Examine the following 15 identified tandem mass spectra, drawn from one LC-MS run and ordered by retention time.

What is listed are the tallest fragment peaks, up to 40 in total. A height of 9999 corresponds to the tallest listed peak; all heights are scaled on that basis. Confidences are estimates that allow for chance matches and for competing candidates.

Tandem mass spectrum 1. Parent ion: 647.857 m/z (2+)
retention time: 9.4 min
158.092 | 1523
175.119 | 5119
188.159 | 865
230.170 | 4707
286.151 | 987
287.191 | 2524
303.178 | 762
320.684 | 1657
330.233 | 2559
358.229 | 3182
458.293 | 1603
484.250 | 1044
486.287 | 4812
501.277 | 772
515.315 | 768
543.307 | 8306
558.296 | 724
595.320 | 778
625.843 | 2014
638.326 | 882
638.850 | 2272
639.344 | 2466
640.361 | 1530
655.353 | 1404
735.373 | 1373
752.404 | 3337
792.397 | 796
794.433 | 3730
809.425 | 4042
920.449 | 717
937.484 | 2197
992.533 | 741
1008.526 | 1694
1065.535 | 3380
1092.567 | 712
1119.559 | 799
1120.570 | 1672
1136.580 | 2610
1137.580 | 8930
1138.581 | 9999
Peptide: (tmt)-GAQGPPGPTGAR
Conf.: 0.99
Runners-up: -
Fragment matches:
  543.307 b4
  175.119 y1
  486.287 b3
  230.170 intact tag
  809.425 y9
  794.433 b7
  752.404 y8
  358.229 b2
  330.233 a2
  287.191 b1
  639.344 precursor-NH3 2+
  638.850 precursor-H2O 2+
  937.484 y10
  1008.526 y11
  458.293 a3
  640.361 b5
  158.092 y1-NH3
  655.353 y7
  735.373 y8-NH3
  484.250 y5-NH3
  286.151 y3-NH3
  638.326 y7-NH3
  792.397 y9-NH3
  501.277 y5
  515.315 a4
  303.178 y3
  992.533 b9
  558.296 y6
  920.449 y10-NH3

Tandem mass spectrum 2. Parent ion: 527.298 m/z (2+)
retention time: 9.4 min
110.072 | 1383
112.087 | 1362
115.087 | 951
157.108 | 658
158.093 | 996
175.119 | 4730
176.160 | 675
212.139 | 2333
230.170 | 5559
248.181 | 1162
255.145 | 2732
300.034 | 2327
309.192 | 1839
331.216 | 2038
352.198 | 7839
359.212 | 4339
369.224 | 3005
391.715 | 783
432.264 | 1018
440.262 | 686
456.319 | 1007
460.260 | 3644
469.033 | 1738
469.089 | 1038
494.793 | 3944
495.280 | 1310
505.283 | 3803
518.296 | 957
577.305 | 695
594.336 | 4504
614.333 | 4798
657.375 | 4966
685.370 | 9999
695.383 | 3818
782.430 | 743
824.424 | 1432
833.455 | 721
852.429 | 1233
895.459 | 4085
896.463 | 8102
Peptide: (tmt)-ETPGAPPR
Conf.: 0.99
Runners-up: -
Fragment matches:
  685.370 b5
  352.198 y3-NH3
  230.170 intact tag
  657.375 a5
  614.333 b4
  175.119 y1
  594.336 y6
  359.212 b1
  695.383 y7
  460.260 b2
  369.224 y3
  255.145 y2-NH3
  331.216 a1
  112.087 immonium R-NH3
  432.264 a2
  158.093 y1-NH3
  518.296 precursor-H2O 2+
  782.430 b6
  577.305 y6-NH3
  440.262 y4
  157.108 y1-H2O

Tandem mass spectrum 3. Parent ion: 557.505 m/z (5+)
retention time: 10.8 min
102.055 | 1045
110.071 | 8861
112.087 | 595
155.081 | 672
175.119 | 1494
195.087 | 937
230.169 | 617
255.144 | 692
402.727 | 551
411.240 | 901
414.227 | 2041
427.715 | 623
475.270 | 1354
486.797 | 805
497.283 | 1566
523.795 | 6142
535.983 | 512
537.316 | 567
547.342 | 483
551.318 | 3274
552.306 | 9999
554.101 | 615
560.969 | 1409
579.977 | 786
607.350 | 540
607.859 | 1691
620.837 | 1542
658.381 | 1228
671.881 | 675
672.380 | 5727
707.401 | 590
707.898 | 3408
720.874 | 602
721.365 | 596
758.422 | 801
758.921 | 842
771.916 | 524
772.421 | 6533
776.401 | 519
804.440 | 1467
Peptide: (tmt)-K(tmt)QQEELEAEHGPGAPARPPQR
Conf.: 0.99
Runners-up: -
Fragment matches:
  552.306 y11 2+
  110.071 immonium H
  772.421 b9 2+
  523.795 y10 2+
  672.380 b7 2+
  707.898 b8 2+
  551.318 b5 2+
  414.227 y12 3+
  607.859 b6 2+
  497.283 y4
  620.837 y12 2+
  175.119 y1
  804.440 y7-NH3
  560.969 b10 3+
  475.270 y9 2+
  102.055 immonium E
  195.087 int. HG
  411.240 y7 2+
  486.797 b4 2+
  579.977 b11 3+
  155.081 int. GP
  230.169 intact tag
  554.101 precursor-NH3 5+
  720.874 y14 2+
  112.087 immonium R-NH3
  402.727 y7-NH3 2+

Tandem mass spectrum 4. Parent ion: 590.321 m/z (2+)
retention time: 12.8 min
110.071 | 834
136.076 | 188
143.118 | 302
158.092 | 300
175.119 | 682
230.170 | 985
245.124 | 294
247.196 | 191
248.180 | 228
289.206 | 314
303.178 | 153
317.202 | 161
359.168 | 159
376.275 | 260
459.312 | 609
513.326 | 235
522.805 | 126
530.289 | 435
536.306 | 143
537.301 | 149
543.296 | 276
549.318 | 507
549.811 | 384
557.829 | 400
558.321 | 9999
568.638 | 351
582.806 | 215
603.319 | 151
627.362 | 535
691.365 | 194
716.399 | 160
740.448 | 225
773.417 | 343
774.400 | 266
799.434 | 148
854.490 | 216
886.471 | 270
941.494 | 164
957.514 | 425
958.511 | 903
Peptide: (tmt)-SM(ox)ININSR
Conf.: 0.90
Runners-up: -
Fragment matches:
  558.321 precursor-CH4SO 2+
  230.170 intact tag
  175.119 y1
  627.362 b4-CH4SO
  289.206 a1
  158.092 y1-NH3
  245.124 y2-NH3
  513.326 b3-CH4SO
  740.448 b5-CH4SO
  854.490 b6-CH4SO
  691.365 b4
  317.202 b1
  716.399 y6
  359.168 y3-NH3
  603.319 y5

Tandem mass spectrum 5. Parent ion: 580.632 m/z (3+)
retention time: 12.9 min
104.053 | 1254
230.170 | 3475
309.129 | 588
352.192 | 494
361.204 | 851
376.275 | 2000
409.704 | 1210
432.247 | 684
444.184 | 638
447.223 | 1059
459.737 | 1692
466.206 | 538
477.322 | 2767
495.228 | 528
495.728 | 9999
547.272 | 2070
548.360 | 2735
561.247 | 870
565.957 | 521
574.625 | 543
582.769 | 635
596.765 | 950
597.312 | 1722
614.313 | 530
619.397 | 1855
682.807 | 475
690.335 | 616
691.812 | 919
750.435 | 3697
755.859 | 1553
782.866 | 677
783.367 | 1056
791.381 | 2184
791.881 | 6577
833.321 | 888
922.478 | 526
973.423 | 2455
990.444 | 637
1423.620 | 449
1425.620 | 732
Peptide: (tmt)-MADRDGDMAATK(tmt)
Conf.: 0.99
Runners-up: -
Fragment matches:
  495.728 b7 2+
  750.435 y5
  230.170 intact tag
  477.322 y2
  548.360 y3
  973.423 b7-NH3
  547.272 b3
  376.275 y1
  619.397 y4
  597.312 y9 2+
  104.053 immonium M
  409.704 b5 2+
  596.765 b9 2+
  561.247 b8 2+
  432.247 b2
  444.184 int. DRDG
  990.444 b7
  690.335 y11 2+
  574.625 precursor-H2O 3+
  922.478 y7
  352.192 b4 2+
  682.807 b11 2+

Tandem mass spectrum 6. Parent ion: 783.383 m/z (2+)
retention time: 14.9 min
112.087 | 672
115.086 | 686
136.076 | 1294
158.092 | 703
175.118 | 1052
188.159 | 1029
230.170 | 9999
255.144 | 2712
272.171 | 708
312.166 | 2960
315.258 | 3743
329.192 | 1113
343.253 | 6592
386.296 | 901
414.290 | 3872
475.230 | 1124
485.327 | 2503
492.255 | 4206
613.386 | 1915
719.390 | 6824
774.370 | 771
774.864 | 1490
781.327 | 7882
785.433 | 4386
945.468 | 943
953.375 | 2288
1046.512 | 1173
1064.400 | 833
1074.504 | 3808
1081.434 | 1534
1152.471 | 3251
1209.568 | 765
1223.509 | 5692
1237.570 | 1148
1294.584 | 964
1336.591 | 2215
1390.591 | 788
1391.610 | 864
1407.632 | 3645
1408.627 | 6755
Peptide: (tmt)-LAAQGDC(cam)EYGPR
Conf.: 0.99
Runners-up: -
Fragment matches:
  230.170 intact tag
  781.327 y6
  343.253 b1
  1223.509 y11
  785.433 b6
  492.255 y4
  414.290 b2
  1074.504 b8
  315.258 a1
  1152.471 y10
  312.166 y3-NH3
  255.144 y2-NH3
  485.327 b3
  953.375 y8
  613.386 b4
  1081.434 y9
  774.864 precursor-NH3 2+
  136.076 immonium Y
  1046.512 a8
  1237.570 b9
  475.230 y4-NH3
  329.192 y3
  175.118 y1
  1294.584 b10
  945.468 b7
  386.296 a2
  1064.400 y9-NH3
  774.370 precursor-H2O 2+
  1209.568 a9
  272.171 y2
  158.092 y1-NH3
  112.087 immonium R-NH3

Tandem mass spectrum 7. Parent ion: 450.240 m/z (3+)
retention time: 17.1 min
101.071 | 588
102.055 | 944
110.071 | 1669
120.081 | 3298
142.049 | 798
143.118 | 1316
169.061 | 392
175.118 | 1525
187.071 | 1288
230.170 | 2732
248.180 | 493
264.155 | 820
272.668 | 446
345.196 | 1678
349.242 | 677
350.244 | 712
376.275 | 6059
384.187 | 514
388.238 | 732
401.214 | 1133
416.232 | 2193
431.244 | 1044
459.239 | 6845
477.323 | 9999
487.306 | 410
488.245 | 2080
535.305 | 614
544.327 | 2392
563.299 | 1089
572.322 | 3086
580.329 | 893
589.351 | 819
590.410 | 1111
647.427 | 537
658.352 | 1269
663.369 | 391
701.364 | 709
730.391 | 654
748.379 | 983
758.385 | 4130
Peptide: (tmt)-GEFQGISPER
Conf.: 0.99
Runners-up: -
Fragment matches:
  120.081 immonium F
  230.170 intact tag
  416.232 b2
  488.245 y4
  175.118 y1
  658.352 y6
  401.214 y3
  563.299 b3
  748.379 b5
  102.055 immonium E
  388.238 a2
  535.305 a3
  101.071 immonium Q
  384.187 y3-NH3

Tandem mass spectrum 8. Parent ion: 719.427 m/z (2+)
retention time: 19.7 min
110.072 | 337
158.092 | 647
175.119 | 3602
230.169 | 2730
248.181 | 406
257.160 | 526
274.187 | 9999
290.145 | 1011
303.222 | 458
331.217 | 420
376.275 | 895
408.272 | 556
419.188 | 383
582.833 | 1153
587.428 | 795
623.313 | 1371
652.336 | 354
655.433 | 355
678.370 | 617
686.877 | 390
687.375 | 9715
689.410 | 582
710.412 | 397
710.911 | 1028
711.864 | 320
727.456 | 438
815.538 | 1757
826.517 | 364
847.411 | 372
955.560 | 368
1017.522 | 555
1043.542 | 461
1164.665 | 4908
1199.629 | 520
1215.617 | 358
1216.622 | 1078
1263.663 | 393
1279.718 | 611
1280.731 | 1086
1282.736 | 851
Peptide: (tmt)-K(tmt)LDFSDVR
Conf.: 0.98
Runners-up: -
Fragment matches:
  274.187 y2
  1164.665 b6
  175.119 y1
  230.169 intact tag
  815.538 b3
  623.313 y5
  582.833 b6 2+
  710.911 precursor-NH3 2+
  587.428 b1
  158.092 y1-NH3
  257.160 y2-NH3

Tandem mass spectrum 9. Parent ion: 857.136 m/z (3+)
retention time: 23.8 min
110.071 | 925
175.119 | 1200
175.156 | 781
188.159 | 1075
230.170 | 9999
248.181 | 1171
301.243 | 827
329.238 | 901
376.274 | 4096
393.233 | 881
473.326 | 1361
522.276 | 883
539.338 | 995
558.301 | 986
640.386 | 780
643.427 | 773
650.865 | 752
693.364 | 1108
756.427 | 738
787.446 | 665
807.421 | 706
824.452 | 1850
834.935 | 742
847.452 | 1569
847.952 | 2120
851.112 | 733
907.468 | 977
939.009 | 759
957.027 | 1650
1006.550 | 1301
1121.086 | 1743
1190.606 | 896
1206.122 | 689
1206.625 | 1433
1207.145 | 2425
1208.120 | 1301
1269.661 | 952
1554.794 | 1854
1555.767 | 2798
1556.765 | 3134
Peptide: (tmt)-VNYSPLSGPRPSESIVVPANTR
Conf.: 0.90
Runners-up: -
Fragment matches:
  230.170 intact tag
  1121.086 y21 2+
  957.027 b16 2+
  1006.550 b17 2+
  175.119 y1
  693.364 b4
  558.301 y5
  1269.661 y12
  329.238 b1
  301.243 a1
  939.009 y18 2+
  650.865 b10 2+
  756.427 y7
  807.421 b13 2+

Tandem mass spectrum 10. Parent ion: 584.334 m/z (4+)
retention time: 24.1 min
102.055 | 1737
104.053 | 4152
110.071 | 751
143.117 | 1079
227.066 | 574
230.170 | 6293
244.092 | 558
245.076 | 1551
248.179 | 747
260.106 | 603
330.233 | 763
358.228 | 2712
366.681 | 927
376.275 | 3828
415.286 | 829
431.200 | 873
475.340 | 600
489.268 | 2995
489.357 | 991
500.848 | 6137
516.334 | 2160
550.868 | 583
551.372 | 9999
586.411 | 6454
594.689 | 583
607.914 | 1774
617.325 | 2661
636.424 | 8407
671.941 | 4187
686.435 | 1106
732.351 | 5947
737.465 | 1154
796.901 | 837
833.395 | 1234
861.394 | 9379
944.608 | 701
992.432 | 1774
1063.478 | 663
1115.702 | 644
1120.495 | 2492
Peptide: (tmt)-QMQDEMAGITGK(tmt)PLK(tmt)
Conf.: 0.99
Runners-up: -
Fragment matches:
  551.372 y6 2+
  861.394 b5
  636.424 y8 2+
  586.411 y3
  230.170 intact tag
  500.848 y5 2+
  732.351 b4
  671.941 y9 2+
  104.053 immonium M
  376.275 y1
  489.268 b2
  358.228 b1
  617.325 b3
  1120.495 b8
  516.334 int. TGK(tmt)
  607.914 y7 2+
  992.432 b6
  102.055 immonium E
  245.076 int. DE
  833.395 a5
  737.465 y10 2+
  489.357 y2
  415.286 int. GK(tmt)
  330.233 a1
  1063.478 b7
  260.106 int. MQ
  227.066 int. DE-H2O
  244.092 int. QD

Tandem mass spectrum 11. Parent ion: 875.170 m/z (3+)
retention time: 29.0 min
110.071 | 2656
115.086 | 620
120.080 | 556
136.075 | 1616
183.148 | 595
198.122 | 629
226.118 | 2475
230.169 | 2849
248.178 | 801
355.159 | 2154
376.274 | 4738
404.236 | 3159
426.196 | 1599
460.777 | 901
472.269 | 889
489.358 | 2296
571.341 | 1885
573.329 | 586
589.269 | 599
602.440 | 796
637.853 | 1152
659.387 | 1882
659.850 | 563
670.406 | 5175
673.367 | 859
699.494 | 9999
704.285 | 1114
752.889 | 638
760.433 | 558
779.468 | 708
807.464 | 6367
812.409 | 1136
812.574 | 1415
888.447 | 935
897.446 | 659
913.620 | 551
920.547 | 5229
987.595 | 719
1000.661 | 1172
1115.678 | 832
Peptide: (tmt)-NQVVHIPQEAYDSTLPLIK(tmt)
Conf.: 0.99
Runners-up: -
Fragment matches:
  699.494 y4
  807.464 b5
  920.547 b6
  670.406 b4
  376.274 y1
  404.236 b5 2+
  230.169 intact tag
  110.071 immonium H
  226.118 int. PQ
  489.358 y2
  355.159 int. PQE
  571.341 b3
  136.075 immonium Y
  426.196 int. PQEA
  812.574 y5
  1000.661 y7
  637.853 b9 2+
  812.409 b12 2+
  704.285 int. PQEAYD
  460.777 b6 2+
  472.269 b2
  673.367 b10 2+
  1115.678 y8
  602.440 y3
  779.468 a5
  897.446 b14-H2O 2+
  198.122 int. PQ-CO
  573.329 b8 2+
  913.620 y6

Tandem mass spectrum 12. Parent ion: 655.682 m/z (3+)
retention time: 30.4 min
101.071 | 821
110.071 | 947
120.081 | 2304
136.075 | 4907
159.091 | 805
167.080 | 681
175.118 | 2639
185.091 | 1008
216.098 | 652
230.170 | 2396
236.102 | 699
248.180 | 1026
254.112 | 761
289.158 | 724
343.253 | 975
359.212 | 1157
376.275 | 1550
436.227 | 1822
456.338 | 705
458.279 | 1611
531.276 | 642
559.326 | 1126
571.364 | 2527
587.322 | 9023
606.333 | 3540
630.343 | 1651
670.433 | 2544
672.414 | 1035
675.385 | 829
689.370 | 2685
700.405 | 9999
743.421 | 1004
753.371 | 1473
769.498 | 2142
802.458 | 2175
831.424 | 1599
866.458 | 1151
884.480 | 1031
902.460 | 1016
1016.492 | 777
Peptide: (tmt)-EVELPSSQLM(ox)GLFNR
Conf.: 0.99
Runners-up: -
Fragment matches:
  700.405 b4
  587.322 b3
  606.333 y5
  689.370 y6-CH4SO
  175.118 y1
  230.170 intact tag
  120.081 immonium F
  802.458 y7-CH4SO
  436.227 y3
  458.279 b2
  753.371 y6
  359.212 b1
  866.458 y7
  559.326 a3
  672.414 a4
  185.091 int. PS
  101.071 immonium Q
  289.158 y2
  167.080 int. PS-H2O
  216.098 int. SQ

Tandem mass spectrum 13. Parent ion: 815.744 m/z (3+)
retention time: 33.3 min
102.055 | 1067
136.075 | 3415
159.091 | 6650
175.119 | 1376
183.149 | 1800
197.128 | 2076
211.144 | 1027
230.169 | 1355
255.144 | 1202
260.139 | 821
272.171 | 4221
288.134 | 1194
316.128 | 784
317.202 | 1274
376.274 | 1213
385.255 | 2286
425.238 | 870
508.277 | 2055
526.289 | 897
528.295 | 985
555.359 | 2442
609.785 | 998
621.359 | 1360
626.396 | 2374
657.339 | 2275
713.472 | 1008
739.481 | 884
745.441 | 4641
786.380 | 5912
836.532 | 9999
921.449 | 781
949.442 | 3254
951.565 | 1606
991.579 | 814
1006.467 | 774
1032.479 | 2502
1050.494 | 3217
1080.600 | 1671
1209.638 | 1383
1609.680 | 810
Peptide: (tmt)-SPNEEYTWEEDPLAGIIPR
Conf.: 0.99
Runners-up: -
Fragment matches:
  836.532 y8
  159.091 immonium W
  786.380 b5
  272.171 y2
  136.075 immonium Y
  949.442 b6
  1050.494 b7
  1032.479 b7-H2O
  555.359 y5
  626.396 y6
  385.255 y3
  657.339 b4
  183.149 int. PL-CO
  1080.600 y10
  951.565 y9
  1209.638 y11
  175.119 y1
  230.169 intact tag
  317.202 b1
  255.144 y2-NH3
  288.134 int. TW
  102.055 immonium E
  211.144 int. PL
  528.295 b3
  739.481 y7
  260.139 int. TW-CO
  1609.680 b11
  316.128 int. WE
  921.449 a6

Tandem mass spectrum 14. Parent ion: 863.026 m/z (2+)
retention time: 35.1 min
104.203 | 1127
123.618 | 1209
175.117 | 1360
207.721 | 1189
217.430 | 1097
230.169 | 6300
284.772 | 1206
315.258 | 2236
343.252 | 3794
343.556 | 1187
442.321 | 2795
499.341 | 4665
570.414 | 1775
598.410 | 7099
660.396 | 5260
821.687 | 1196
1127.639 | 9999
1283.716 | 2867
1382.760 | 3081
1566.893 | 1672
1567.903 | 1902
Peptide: (tmt)-LVGVPAALDIITTGR
Conf.: 0.90
Runners-up: -
Fragment matches:
  1127.639 y11
  598.410 b4
  230.169 intact tag
  660.396 y6
  499.341 b3
  343.252 b1
  1283.716 y13
  442.321 b2
  315.258 a1
  570.414 a4
  175.117 y1

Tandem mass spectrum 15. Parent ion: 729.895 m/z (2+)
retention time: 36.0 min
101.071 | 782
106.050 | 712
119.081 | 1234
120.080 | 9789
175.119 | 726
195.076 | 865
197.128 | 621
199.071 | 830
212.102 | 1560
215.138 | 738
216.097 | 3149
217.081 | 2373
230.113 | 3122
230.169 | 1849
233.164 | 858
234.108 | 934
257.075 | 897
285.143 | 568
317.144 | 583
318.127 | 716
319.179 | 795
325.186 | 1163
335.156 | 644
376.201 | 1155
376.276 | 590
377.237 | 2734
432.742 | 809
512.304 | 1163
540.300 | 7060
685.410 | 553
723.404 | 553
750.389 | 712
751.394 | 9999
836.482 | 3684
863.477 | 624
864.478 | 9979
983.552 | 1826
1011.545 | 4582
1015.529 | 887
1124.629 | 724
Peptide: (tmt)-FYPNLFLTQS
Conf.: 0.99
Runners-up: -
Fragment matches:
  751.394 b4
  864.478 b5
  120.080 immonium F
  540.300 b2
  1011.545 b6
  836.482 a5
  216.097 y2-H2O
  230.113 int. TQ
  377.237 b1
  217.081 y2-NH3
  230.169 intact tag
  983.552 a6
  212.102 int. PN
  325.186 int. PNL
  512.304 a2
  234.108 y2
  101.071 immonium Q
  215.138 int. LT
  1124.629 b7
  318.127 y3-NH3
  106.050 y1
  335.156 y3
  197.128 int. LT-H2O
  317.144 y3-H2O
  723.404 a4

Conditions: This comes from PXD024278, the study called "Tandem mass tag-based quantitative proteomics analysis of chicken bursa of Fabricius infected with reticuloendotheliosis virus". Species of origin: Gallus gallus. The study examines how reticuloendotheliosis virus infection changes the proteome of the chicken bursa of Fabricius over time. Uninfected control chickens were compared with chickens 7, 14, 21 and 28 days after intraperitoneal infection, three chickens per group, using TMT labelling with all groups pooled in each multiplexed set. Recorded for this sample: strain: specific-pathogen-free chicken; material: bursa of Fabricius; fraction: 5. The proteins had been digested by trypsin. Instrument: Q Exactive Plus, HCD.